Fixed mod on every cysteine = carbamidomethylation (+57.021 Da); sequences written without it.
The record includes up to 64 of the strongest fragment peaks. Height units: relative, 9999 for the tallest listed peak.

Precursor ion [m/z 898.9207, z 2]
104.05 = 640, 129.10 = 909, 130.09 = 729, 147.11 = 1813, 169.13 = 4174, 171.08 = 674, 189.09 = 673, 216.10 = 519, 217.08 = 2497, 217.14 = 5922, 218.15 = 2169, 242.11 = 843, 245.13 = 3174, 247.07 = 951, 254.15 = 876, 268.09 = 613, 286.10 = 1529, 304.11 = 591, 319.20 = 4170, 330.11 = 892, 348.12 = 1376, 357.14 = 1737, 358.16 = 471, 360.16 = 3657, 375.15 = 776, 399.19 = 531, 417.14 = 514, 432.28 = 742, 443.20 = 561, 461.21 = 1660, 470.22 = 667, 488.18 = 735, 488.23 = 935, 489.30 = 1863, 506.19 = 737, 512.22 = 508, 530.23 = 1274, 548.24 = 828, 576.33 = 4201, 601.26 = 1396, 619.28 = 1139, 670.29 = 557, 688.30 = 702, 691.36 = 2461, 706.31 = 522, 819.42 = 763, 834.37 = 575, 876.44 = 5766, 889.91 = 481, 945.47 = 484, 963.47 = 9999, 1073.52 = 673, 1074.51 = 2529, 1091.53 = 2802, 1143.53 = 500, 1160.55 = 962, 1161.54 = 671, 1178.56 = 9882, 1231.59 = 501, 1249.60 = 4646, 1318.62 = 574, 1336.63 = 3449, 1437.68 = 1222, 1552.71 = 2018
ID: LMDTSASQSGQDSGLTAK (prob. 99%)
Mods: none | Protein match: IcmX (IcmY) (icmX, Q5ZS30) | Order not shown by the fragments: L1-M2
Matched peaks:
- 104.05: M immonium
- 129.10: y1-H2O
- 130.09: y1-NH3
- 147.11: y1
- 171.08: int TS-H2O
- 189.09: int TS
- 216.10: int SQ
- 217.08: int DT
- 217.14: a2
- 218.15: y2
- 245.13: b2
- 247.07: int MD
- 286.10: int DTS-H2O
- 304.11: int DTS
- 319.20: y3
- 330.11: int MDT-H2O
- 348.12: int MDT
- 360.16: b3
- 375.15: int DTSA
- 432.28: y4
- 443.20: b4-H2O
- 461.21: b4
- 489.30: y5
- 530.23: b5-H2O
- 548.24: b5
- 576.33: y6
- 601.26: b6-H2O
- 619.28: b6
- 688.30: b7-H2O
- 691.36: y7
- 706.31: b7
- 819.42: y8
- 834.37: b8
- 876.44: y9
- 889.91: prec-H2O^2
- 945.47: y10-H2O
- 963.47: y10
- 1073.52: y11-H2O
- 1074.51: y11-NH3
- 1091.53: y11
- 1160.55: y12-H2O
- 1161.54: y12-NH3
- 1178.56: y12
- 1231.59: y13-H2O
- 1249.60: y13
- 1318.62: y14-H2O
- 1336.63: y14
- 1437.68: y15
- 1552.71: y16

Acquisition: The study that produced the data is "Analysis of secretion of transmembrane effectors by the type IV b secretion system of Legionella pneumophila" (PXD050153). Species: Legionella pneumophila. Digestion was done with trypsin. Fragmentation by HCD; spectra measured on Q Exactive.